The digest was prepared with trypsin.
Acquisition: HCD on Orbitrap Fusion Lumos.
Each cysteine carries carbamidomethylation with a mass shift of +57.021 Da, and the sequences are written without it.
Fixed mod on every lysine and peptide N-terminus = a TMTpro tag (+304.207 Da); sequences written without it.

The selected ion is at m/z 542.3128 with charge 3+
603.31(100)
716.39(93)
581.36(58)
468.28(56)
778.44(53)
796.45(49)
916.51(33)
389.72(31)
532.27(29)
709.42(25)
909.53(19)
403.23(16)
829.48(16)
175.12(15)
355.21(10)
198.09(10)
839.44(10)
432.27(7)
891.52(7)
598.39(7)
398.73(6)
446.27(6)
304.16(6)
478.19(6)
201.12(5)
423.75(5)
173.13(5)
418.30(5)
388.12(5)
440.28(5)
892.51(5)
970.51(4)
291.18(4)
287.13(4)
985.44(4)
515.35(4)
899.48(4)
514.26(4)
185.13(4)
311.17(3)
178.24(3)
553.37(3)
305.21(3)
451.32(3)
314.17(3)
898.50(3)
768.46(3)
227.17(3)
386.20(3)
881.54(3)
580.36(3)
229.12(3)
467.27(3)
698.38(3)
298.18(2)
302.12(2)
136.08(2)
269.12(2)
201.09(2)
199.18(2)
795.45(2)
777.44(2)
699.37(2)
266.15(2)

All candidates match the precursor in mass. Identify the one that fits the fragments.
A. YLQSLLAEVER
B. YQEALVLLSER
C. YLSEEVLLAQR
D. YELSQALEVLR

A, namely YLQSLLAEVER. In terms of matched b and y ions, the counts are 13 for A, 3 for B, 3 for C and 2 for D.

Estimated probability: 0.99
Labelled peaks: immonium Y = 136.08; SL-CO internal = 173.13; y1 = 175.12; LA internal = 185.13; LL-CO internal = 199.18; AE internal = 201.09; SL internal = 201.12; LL internal = 227.17; EV internal = 229.12; y2-NH3 = 287.13; y2 = 304.16; whole tag = 305.21; LAE internal = 314.17; y3-NH3 = 386.20; y3 = 403.23; a1 = 440.28; b1 = 468.28; y4-H2O = 514.26; y4 = 532.27; a2 = 553.37; b2 = 581.36; y5 = 603.31; y6-H2O = 698.38; y6-NH3 = 699.37; b3 = 709.42; y6 = 716.39; a4 = 768.46; b4-H2O = 778.44; b4 = 796.45; y7 = 829.48; a5 = 881.54; b5-H2O = 891.52; b5-NH3 = 892.51; y8-H2O = 898.50; y8-NH3 = 899.48; b5 = 909.53; y8 = 916.51